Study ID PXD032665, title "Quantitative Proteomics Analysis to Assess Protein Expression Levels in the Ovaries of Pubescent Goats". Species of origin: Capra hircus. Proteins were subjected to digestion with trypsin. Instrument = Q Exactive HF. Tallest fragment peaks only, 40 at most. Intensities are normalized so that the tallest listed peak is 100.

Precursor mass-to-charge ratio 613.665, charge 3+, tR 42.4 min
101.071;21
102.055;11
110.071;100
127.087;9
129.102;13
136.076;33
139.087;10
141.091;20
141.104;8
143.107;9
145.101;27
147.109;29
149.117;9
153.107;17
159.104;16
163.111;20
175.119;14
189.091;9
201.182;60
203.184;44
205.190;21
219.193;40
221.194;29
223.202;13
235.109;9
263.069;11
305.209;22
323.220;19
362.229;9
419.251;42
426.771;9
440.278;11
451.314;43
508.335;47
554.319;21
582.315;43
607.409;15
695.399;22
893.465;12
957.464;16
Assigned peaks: 451.314 y1 +K[iTRAQ8plex] | 508.335 y2 +G | 607.409 y3 +V | 419.251 b1 +[iTRAQ8plex]-N | 582.315 b2 +Y | 695.399 b3 +I | 957.464 b5 +M[Oxidation]D | 893.465 b5-CH4SO | 554.319 a2 | 101.071 immonium Q | 136.076 immonium Y | 305.209 tag ion
Top candidate: [iTRAQ8plex]-NYIM[Oxidation]DFQVGK[iTRAQ8plex] (confidence 0.99)
Modifications: an iTRAQ 8-plex tag on the N-terminus, oxidation on M4 and an iTRAQ 8-plex tag on K10
Theoretical neutral mass: 1837.9858 Da
Matched intensity: 36%
Bonds covered: 7 of 9
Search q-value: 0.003
Observed mass: 1837.973 Da
Stretches of unproven order: M4-D5, F6-Q7